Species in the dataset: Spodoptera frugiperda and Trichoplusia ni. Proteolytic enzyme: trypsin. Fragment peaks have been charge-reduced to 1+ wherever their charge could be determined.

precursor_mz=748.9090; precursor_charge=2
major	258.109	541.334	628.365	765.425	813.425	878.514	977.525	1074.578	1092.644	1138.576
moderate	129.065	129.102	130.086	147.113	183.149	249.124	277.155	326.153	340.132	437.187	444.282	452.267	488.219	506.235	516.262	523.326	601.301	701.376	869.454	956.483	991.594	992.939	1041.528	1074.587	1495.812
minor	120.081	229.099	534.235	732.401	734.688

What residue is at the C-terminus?
It is lysine (K).

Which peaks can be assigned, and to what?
{"F immonium": 120.081, "b2": 129.065, "y1-H2O": 129.102, "y1-NH3": 130.086, "y1": 147.113, "internal-FT": 249.124, "b3": 258.109, "y4": 444.282, "b5-H2O": 488.219, "y5-H2O": 523.326, "y5": 541.334, "b6-H2O": 601.301, "y6": 628.365, "y7": 765.425, "b8": 869.454, "y8": 878.514, "b9": 956.483, "y9": 991.594, "y10": 1092.644}

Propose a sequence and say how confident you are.
AGEFTILHSPPSLK [99%]

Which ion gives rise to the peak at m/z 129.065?
Ion: b2. m/z: 129.065. Corresponds to the first 2 residues (AG), charge 1+.

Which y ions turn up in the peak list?
y1, y4, y5, y6, y7, y8, y9 and y10.

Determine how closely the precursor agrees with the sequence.
From the calculated m/z, 748.9090, an error of 0.0 ppm follows.

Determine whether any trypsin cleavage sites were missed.
No, none.